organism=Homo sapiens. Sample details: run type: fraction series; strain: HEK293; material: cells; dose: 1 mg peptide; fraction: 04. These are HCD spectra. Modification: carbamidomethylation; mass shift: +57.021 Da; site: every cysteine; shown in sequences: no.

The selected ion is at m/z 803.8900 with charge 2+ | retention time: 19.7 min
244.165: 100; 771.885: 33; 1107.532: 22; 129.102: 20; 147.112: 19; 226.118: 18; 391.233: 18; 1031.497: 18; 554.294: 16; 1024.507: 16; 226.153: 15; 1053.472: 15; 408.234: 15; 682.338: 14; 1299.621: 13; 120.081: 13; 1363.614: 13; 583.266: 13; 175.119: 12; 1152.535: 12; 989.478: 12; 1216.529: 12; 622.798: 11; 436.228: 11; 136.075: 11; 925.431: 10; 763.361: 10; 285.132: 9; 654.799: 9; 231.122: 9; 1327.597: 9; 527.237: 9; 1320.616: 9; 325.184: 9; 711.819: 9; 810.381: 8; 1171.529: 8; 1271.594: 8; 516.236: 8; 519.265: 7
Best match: ALNHM(ox)VQQDYFPK, probability 0.90
Mods: oxidation on M5
Elemental formula: C72H107N19O21S
Theoretical neutral mass: 1605.7610 Da
Precursor error: +2.8 ppm
From protein: Ran GTPase-activating protein 1 (RANGAP1, P46060)
Precursor neutral mass: 1605.765 Da
Order not shown by the fragments: A1-L2, Q8-D9
Annotation:
  147.112 y1 +K
  244.165 y2 +P
  391.233 y3 +F
  554.294 y4 +Y
  925.431 y7 +QQD
  1024.507 y8 +V
  1171.529 y9 +M(ox)
  654.799 y10++ +H
  711.819 y11++ +N
  436.228 b4
  583.266 b5 +M(ox)
  682.338 b6 +V
  810.381 b7 +Q
  1053.472 b9 +QD
  527.237 b9++
  1216.529 b10 +Y
  1363.614 b11 +F
  129.102 y1-H2O
  226.153 y2-H2O
  622.798 y10-CH4SO++
  519.265 b5-CH4SO
  989.478 b9-CH4SO
  1152.535 b10-CH4SO
  408.234 a4
  771.885 p-CH4SO++
  120.081 F immonium
  136.075 Y immonium